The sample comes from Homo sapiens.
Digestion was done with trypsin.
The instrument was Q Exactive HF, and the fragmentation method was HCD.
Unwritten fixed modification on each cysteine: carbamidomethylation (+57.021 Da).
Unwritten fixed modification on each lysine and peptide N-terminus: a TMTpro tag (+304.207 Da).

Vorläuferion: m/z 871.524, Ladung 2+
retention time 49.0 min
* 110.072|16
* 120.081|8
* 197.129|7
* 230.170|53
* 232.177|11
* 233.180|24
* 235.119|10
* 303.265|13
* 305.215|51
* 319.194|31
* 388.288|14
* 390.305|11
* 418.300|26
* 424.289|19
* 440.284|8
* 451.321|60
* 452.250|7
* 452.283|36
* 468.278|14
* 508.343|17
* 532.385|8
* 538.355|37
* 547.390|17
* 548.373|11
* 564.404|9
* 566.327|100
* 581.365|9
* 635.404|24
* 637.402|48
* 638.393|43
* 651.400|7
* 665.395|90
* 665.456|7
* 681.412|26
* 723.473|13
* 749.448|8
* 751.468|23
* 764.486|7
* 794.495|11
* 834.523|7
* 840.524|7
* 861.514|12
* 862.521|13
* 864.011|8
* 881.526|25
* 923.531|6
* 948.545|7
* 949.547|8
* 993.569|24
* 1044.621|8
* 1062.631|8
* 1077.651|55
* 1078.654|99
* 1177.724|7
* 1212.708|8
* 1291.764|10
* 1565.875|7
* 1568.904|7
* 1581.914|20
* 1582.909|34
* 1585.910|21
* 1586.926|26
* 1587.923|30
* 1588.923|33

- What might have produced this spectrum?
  {"FNVPVSLE[+14.0157]SK": "good, 90%"}

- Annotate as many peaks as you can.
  [(120.081, "imm. F"), (305.215, "whole tag"), (424.289, "a1"), (451.321, "y1"), (452.283, "b1"), (538.355, "y2"), (566.327, "b2"), (637.402, "a3"), (665.395, "b3"), (681.412, "y3"), (794.495, "y4"), (861.514, "b5"), (862.521, "parent-18^2"), (881.526, "y5"), (948.545, "b6"), (949.547, "b6 isotope"), (1077.651, "y7")]

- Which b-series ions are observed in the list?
  b1, b2, b3, b5 and b6.

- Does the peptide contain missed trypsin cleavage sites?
  Missed sites: 0.

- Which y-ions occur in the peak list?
  y1, y2, y3, y4, y5 and y7.

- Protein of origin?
  SAP domain-containing ribonucleoprotein (SARNP, P82979), residues 110 to 119.